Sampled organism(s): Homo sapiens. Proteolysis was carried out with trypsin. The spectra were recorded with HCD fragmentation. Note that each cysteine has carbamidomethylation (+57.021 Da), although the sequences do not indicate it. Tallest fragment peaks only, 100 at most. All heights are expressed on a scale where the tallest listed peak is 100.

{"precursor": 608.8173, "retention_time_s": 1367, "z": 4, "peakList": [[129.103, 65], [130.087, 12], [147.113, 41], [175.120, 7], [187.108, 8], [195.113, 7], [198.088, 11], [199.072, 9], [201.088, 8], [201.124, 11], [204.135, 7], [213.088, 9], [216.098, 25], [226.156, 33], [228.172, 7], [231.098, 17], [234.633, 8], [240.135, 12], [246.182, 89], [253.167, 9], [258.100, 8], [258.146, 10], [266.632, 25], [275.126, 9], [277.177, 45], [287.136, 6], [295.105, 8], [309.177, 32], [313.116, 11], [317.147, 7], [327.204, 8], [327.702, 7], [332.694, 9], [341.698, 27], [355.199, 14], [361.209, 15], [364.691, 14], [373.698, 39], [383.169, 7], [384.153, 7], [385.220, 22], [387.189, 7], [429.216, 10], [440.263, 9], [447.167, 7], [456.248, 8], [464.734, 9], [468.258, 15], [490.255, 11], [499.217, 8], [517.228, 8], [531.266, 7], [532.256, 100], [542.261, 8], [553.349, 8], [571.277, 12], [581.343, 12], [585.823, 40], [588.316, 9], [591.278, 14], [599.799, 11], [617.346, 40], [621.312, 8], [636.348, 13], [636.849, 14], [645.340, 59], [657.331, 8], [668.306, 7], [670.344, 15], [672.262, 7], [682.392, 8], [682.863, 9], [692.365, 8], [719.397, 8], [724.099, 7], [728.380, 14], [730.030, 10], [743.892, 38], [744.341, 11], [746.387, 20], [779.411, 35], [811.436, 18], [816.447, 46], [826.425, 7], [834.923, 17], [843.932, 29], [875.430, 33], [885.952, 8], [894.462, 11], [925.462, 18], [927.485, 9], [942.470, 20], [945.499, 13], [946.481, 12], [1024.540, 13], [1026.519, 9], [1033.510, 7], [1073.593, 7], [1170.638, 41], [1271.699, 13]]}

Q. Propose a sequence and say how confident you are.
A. IRDM[Oxidation]ITEASQTPKEPTKEDVK
Confidence: 99%

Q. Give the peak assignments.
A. 532.256: b4 | 246.182: y2 | 129.103: y1-H2O | 645.340: b5 | 816.447: y7 | 147.113: y1 | 1170.638: y10 | 585.823: y10 2+ | 617.346: a5 | 373.698: b6 2+ | 743.892: y13 2+ | 779.411: y14 2+ | 875.430: b7 | 226.156: int. PK | 843.932: y15 2+ | 266.632: b4 2+ | 216.098: int. SQ | 385.220: b3 | 746.387: b6 | 811.436: b7-CH4SO | 834.923: y15-H2O 2+ | 231.098: int. TE | 468.258: b4-CH4SO | 670.344: int. PTKEDV | 361.209: y3 | 728.380: b6-H2O | 364.691: b6-H2O 2+ | 636.849: y11 2+ isotope | 355.199: int. PKE | 945.499: y8 | 1271.699: y11 | 636.348: y11 2+ | 581.343: b5-CH4SO | 240.135: int. KE-H2O | 571.277: int. PTKED | 130.087: y1-NH3 | 894.462: y16 2+ | 490.255: y4 | 198.088: int. SQ-H2O | 258.146: int. KE | 429.216: b7-H2O 2+ | 464.734: b8-H2O 2+ | 927.485: y8-H2O | 253.167: b2-NH3 | 213.088: int. TE-H2O | 719.397: y6 | 456.248: int. TPKE | 327.204: int. TPK | 201.088: int. EA | 885.952: y16-NH3 2+ | 682.392: b6-CH4SO | 228.172: y2-H2O | 1033.510: b9 | 317.147: int. SQT | 1073.593: y9 | 287.136: int. ASQ

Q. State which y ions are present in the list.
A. y1, y2, y3, y4, y6, y7, y8, y9, y10, y11, y13, y14, y15 and y16.

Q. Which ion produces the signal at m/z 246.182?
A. The peak at m/z 246.182 comes from y2, that is, the last 2 residues (VK), charge 1+.

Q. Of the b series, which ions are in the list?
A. b3, b4, b5, b6, b7 and b9.